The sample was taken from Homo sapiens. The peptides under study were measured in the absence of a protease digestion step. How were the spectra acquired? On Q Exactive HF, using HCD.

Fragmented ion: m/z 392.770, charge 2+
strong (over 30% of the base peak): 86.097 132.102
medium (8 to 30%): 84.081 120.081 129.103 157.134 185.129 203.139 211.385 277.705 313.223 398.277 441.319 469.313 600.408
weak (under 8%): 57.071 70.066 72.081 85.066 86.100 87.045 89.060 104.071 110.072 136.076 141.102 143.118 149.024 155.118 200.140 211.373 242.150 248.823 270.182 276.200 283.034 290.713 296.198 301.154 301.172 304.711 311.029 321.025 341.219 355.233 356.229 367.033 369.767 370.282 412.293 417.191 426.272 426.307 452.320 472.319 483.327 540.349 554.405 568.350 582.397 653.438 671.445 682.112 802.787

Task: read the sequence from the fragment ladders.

For precursor m/z 392.770 and charge 2+: neutral mass 783.525 Da.

For the y series, read from the C-terminus and start from water plus a proton (19.018):
y1 132.102: +113.084 = L/I
y2 203.139: +71.037 = A
y? 600.408: +397.269 = an unread stretch
y? 671.445: +71.037 = A
Final y -> MH+: 113.09 = L/I

Start at 1.007 (a proton) and follow the b series from the N-terminus:
b2 185.129: +184.122 = a gap that may be A + L/I (this step gives no order)
b3 313.223: +128.094 = K
b4 412.293: +99.070 = V
b5 469.313: +57.020 = G
b6 582.397: +113.084 = L/I
b7 653.438: +71.041 = A
From: last b ion; to: whole peptide (MH+ - H2O); difference: 113.08 = L/I

Match = LAKVGIAL, mass (calc.) = 783.522 Da. Caveat: nothing in these steps tells L from I.

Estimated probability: 99%
Assignments: 72.081 Imm-V, 84.081 Imm-K-NH3, 86.097 Imm-L/I, 132.102 y1, 157.134 a2, 185.129 b2, 200.140 int AK, 203.139 y2, 242.150 int GIA, 270.182 int VGI, 296.198 b3-NH3, 313.223 b3, 341.219 int VGIA, 355.233 y4-H2O, 356.229 int AKVG, 398.277 int KVGI, 412.293 b4, 441.319 a5, 469.313 b5, 554.405 a6, 582.397 b6, 600.408 y6, 653.438 b7, 671.445 y7